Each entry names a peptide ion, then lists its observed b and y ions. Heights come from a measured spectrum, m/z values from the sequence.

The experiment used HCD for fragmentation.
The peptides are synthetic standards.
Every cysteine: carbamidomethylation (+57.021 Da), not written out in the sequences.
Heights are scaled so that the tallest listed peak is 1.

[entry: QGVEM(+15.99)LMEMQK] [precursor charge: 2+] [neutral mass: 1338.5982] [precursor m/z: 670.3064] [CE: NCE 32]
mz RelativeIntensity assignment
147.113 1.00 y1+
186.087 0.38 b2+
275.171 0.25 y2+
285.156 0.38 b3+
406.212 0.74 y3+
528.232 0.09 y8++
535.254 0.53 y4+
666.295 0.77 y5+
674.318 0.08 b6+
779.379 0.65 y6+
926.414 0.41 y7+
934.401 0.09 b8+
1055.457 0.50 y8+
1154.525 0.10 y9+
1211.547 0.12 y10+
$$$$

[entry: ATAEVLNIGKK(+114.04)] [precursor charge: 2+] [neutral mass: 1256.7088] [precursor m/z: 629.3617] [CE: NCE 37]
mz RelativeIntensity assignment
173.092 0.36 b2+
261.156 0.51 y1+
373.172 0.39 b4+
389.251 0.44 y2+
446.272 1.00 y3+
472.240 0.07 b5+
559.356 0.41 y4+
673.399 0.54 y5+
786.483 0.60 y6+
885.552 0.28 y7+
1014.594 0.12 y8+
1085.631 0.13 y9+
$$$$

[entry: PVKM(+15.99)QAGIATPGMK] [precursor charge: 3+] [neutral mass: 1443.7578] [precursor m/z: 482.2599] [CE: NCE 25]
mz RelativeIntensity assignment
147.113 0.33 y1+
197.128 0.14 b2+
216.617 0.03 y4++
267.141 0.02 y5++
278.153 0.03 y2+
300.662 0.04 b5++
302.660 0.02 y6++
335.175 0.03 y3+
336.181 0.25 b6++
359.202 0.05 y7++
364.692 0.13 b7++
421.234 0.26 b8++
432.228 0.62 y4+
456.752 0.06 b9++
472.259 0.02 b4+
507.276 0.05 b10++
533.275 0.30 y5+
560.778 0.02 y11++
584.313 0.05 b12++
600.317 0.03 b5+
604.312 1.00 y6+
624.826 0.54 y12++
671.354 0.05 b6+
674.360 0.36 y13++
717.396 0.19 y7+
728.376 0.14 b7+
774.418 0.69 y8+
841.460 0.03 b8+
845.455 0.08 y9+
912.497 0.02 b9+
973.514 0.03 y10+
$$$$

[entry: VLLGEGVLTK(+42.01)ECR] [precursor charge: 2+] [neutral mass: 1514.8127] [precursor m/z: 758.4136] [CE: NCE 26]
mz RelativeIntensity assignment
175.119 0.03 y1+
213.160 0.62 b2+
326.244 0.10 b3+
335.150 0.09 y2+
383.265 0.07 b4+
464.192 0.14 y3+
512.308 0.06 b5+
569.329 0.17 b6+
595.795 0.12 y10++
634.298 0.20 y4+
652.337 0.62 y11++
668.398 0.17 b7+
708.879 0.12 y12++
735.345 0.62 y5+
781.482 0.08 b8+
848.429 1.00 y6+
947.498 0.19 y7+
1004.519 0.74 y8+
1133.562 0.26 y9+
1190.583 0.88 y10+
1303.667 0.45 y11+
$$$$

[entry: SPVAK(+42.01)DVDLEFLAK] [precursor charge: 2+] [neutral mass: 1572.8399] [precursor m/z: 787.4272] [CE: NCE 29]
mz RelativeIntensity assignment
147.113 0.17 y1+
185.092 0.46 b2+
218.150 0.25 y2+
284.160 0.60 b3+
331.234 0.17 y3+
355.198 0.40 b4+
478.302 0.25 y4+
525.303 0.24 b5+
548.780 0.02 b10++
607.345 0.13 y5+
610.332 0.09 y10++
622.314 0.03 b11++
640.330 0.18 b6+
645.851 0.04 y11++
695.385 0.03 y12++
720.429 0.18 y6+
739.398 0.06 b7+
743.911 0.45 y13++
835.456 0.30 y7+
854.425 0.09 b8+
934.524 0.28 y8+
967.509 0.08 b9+
1049.551 0.87 y9+
1096.552 0.16 b10+
1219.657 0.67 y10+
1243.620 0.03 b11+
1290.694 1.00 y11+
1389.762 0.21 y12+
$$$$

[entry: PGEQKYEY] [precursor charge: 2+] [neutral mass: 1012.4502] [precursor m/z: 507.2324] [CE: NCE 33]
mz RelativeIntensity assignment
155.081 0.52 b2+
182.081 1.00 y1+
284.124 0.45 b3+
311.124 0.11 y2+
352.174 0.21 b6++
412.183 0.79 b4+
416.695 0.51 b7++
474.187 0.06 y3+
540.278 0.51 b5+
602.282 0.30 y4+
703.341 0.23 b6+
730.341 0.15 y5+
832.384 0.27 b7+
859.383 0.10 y6+
916.405 0.61 y7+
$$$$

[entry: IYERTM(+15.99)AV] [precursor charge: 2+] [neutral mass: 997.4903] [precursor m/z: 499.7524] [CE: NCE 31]
mz RelativeIntensity assignment
118.086 0.08 y1+
189.123 0.10 y2+
277.155 0.12 b2+
405.694 0.06 b6++
406.197 0.03 b3+
437.206 0.01 y4+
443.210 0.02 y7++
562.298 0.04 b4+
593.308 0.12 y5+
663.346 0.04 b5+
722.350 0.89 y6+
810.381 0.11 b6+
881.419 0.09 b7+
885.413 1.00 y7+
$$$$